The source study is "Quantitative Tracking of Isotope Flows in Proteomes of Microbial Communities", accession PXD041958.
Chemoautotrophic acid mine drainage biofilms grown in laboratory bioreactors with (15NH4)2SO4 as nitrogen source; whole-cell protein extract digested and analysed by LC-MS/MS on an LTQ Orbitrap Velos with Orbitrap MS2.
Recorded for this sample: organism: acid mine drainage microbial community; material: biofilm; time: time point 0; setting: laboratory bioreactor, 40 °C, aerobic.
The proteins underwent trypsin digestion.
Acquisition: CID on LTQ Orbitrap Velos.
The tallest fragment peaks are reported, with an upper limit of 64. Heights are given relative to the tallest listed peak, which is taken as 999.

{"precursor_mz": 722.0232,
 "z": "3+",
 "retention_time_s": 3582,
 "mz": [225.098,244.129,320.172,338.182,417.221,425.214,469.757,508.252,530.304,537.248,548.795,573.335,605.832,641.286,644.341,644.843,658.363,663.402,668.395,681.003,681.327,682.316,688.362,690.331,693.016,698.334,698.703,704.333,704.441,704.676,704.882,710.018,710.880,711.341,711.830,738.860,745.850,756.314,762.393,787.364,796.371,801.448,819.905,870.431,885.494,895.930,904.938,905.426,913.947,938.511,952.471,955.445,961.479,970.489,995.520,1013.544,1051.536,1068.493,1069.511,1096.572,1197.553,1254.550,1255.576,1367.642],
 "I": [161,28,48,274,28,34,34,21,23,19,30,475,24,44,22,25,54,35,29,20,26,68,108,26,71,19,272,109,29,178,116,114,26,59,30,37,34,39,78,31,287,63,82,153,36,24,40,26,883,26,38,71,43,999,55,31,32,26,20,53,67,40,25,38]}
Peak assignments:
  573.335 y5
  688.362 y6 +D
  801.448 y7 +L
  938.511 y8 +H
  469.757 y8²⁺
  995.520 y9 +G
  1096.572 y10 +T
  548.795 y10²⁺
  704.882 y13²⁺ +AQI
  762.393 y14²⁺ +D
  819.905 y15²⁺ +D
  870.431 y16²⁺ +T
  913.947 y17²⁺ +S
  970.489 y18²⁺ +I
  693.016 y19³⁺ +H
  225.098 b2 +SH
  338.182 b3 +I
  425.214 b4 +S
  641.286 b6 +TD
  756.314 b7 +D
  1068.493 b10 +AQI
  682.316 b13²⁺ +TGH
  738.860 b14²⁺ +L
  796.371 b15²⁺ +D
  904.938 y17-H2O²⁺
  905.426 y17-NH3²⁺
  961.479 y18-H2O²⁺
  320.172 b3-H2O
  508.252 b5-H2O
  787.364 b15-H2O²⁺
Plausible peptides:
1. SHISTDDAQITGHLDPITSR 99%
Theoretical neutral mass: 2163.0556 Da | Matched intensity: 73% | Bond coverage: 13 of 19 | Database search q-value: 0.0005